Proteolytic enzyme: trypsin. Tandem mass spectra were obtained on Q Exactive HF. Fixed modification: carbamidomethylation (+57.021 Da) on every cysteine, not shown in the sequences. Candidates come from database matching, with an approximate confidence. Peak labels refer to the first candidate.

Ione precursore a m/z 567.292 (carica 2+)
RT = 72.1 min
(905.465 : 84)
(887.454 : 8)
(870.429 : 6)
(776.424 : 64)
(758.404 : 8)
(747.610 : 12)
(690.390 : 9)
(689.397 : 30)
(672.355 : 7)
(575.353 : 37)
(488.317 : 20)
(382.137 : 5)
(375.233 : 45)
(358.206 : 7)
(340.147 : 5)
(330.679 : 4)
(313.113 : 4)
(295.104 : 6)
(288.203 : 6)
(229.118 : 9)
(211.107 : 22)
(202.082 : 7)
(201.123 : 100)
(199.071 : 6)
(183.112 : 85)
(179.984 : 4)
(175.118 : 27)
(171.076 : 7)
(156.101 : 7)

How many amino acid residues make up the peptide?
Length: 10 residues.

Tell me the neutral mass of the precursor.
1132.569 Da, calculated as (m/z − 1.00728) × 2.

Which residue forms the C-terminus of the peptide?
Arginine, written R.

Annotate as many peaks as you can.
175.118,y(1)+
288.203,y(2)+
375.233,y(3)+
488.317,y(4)+
575.353,y(5)+
689.397,y(6)+
776.424,y(7)+
905.465,y(8)+
229.118,b(2)+
358.206,y(3)-NH3+
887.454,y(8)-H2O+
211.107,b(2)-H2O+
340.147,b(3)-H2O+
201.123,a(2)+
202.082,internal SN

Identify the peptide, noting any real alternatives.
EVESNSLSIR
Est. probability: 0.99